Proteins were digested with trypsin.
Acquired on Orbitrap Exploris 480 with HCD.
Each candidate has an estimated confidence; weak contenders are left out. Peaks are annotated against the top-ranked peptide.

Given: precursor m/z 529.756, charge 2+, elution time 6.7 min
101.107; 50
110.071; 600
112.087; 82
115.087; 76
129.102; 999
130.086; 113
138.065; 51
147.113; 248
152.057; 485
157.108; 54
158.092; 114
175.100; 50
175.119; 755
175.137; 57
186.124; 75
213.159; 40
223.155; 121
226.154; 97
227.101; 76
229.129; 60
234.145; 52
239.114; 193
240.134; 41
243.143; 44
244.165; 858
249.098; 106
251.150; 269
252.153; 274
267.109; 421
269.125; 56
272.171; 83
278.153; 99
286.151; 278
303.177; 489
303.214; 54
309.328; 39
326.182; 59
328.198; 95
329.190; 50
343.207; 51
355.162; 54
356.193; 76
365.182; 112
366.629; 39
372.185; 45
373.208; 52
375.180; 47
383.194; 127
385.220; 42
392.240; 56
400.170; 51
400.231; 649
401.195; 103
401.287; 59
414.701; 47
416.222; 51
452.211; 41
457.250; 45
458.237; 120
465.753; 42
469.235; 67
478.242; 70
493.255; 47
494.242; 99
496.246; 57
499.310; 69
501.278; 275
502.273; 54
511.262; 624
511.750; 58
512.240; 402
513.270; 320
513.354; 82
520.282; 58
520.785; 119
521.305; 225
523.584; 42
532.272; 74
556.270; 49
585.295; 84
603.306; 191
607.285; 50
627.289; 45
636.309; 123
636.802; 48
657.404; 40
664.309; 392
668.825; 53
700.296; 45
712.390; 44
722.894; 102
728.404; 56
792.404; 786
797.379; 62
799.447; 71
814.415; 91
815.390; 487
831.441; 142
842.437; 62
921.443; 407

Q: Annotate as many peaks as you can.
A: 175.119 y1 +R; 478.242 y4 +MTA; 607.285 y5 +E; 664.309 y6 +G; 792.404 y7 +K; 921.443 y8 +E; 267.109 b2 +HE; 157.108 y1-H2O; 158.092 y1-NH3; 229.129 y2-NH3; 329.190 y3-H2O; 249.098 b2-H2O; 239.114 a2; 101.107 K immonium; 110.071 H immonium; 112.087 R-NH3 immonium

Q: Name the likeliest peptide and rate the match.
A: HEKGEMTAR - high, 99%

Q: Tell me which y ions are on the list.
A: y1, y4, y5, y6, y7 and y8.